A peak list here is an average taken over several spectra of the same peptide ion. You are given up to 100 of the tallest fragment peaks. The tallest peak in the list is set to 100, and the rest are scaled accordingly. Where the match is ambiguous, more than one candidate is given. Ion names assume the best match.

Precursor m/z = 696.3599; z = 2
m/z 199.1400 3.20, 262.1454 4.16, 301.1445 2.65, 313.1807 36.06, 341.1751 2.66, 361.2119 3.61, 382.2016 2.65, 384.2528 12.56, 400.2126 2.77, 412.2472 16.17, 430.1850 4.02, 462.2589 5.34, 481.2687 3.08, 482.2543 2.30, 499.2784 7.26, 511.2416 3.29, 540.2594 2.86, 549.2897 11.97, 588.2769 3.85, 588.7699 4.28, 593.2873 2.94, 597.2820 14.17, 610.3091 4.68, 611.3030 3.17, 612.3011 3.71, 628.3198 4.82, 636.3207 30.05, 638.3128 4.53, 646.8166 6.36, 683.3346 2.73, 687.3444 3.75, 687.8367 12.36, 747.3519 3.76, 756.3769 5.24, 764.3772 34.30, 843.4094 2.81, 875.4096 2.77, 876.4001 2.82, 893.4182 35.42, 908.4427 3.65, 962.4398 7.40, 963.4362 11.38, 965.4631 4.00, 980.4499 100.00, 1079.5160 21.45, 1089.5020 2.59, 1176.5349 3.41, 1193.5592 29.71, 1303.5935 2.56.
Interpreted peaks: 262.1454 (y2 +SR) | 361.2119 (y3 +V) | 462.2589 (y4 +T) | 549.2897 (y5 +S) | 636.3207 (y6 +S) | 764.3772 (y7 +Q) | 893.4182 (y8 +E) | 980.4499 (y9 +S) | 1079.5160 (y10 +V) | 540.2594 (y10^2) | 1193.5592 (y11 +N) | 597.2820 (y11^2) | 646.8166 (y12^2 +V) | 199.1400 (b2 +VV) | 313.1807 (b3 +N) | 412.2472 (b4 +V) | 499.2784 (b5 +S) | 628.3198 (b6 +E) | 756.3769 (b7 +Q) | 843.4094 (b8 +S) | 747.3519 (y7-17) | 875.4096 (y8-18) | 876.4001 (y8-17) | 962.4398 (y9-18) | 1176.5349 (y11-17) | 588.2769 (y11-18^2) | 588.7699 (y11-17^2) | 481.2687 (b5-18) | 482.2543 (b5-17) | 610.3091 (b6-18) | 384.2528 (a4) | 687.3444 (precursor-18^2) | 687.8367 (precursor-17^2) | 301.1445 (internal NVS) | 400.2126 (internal VNVS) | 430.1850 (internal NVSE) | 611.3030 (b6-18+i)
Possible sequences: {"VVNVSEQSSTVSR": "very high, 99%"}
Molecular formula: C56H98N18O23
Theoretical neutral mass: 1390.7052 Da
Explained intensity: 91%
Bonds covered: 11 of 12

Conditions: Sample organism: Zea mays. Method used for fragmentation: CID.